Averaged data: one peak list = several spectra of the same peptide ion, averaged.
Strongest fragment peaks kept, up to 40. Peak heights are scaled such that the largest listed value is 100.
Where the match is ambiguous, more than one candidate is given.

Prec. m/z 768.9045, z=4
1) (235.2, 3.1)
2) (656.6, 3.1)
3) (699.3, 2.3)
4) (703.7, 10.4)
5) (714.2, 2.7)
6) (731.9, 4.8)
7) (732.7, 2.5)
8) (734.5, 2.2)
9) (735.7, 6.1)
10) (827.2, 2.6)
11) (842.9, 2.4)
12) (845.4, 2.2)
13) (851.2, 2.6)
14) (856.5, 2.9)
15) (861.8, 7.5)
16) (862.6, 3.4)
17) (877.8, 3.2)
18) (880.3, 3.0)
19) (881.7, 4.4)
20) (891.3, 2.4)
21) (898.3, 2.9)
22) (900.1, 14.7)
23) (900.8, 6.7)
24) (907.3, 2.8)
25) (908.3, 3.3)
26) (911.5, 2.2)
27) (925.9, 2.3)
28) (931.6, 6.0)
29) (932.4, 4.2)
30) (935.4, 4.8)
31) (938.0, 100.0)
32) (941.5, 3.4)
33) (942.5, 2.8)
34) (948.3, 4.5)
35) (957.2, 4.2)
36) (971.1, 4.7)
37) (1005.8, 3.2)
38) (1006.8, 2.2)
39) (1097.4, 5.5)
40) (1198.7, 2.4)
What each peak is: [(235.2, "a2"), (827.2, "y14 2+"), (880.3, "b7"), (881.7, "b15 2+"), (900.1, "y23 3+"), (938.0, "b16 2+ or b24 3+"), (941.5, "y7"), (1198.7, "y10")]
Match: YVLDC(+57.02)TKPVKDTILDISGLEQFFKDK (confidence 90%)
Mods: carbamidomethylation on C5; Molecular formula: C140H222N32O43S; Calculated mass: 3071.5889 Da; Matched intensity: 52%; Bonds covered: 6 of 25

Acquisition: The sample is from Plasmodium falciparum. Fragmentation = CID. Fragment m/z values are accurate only to about 0.5.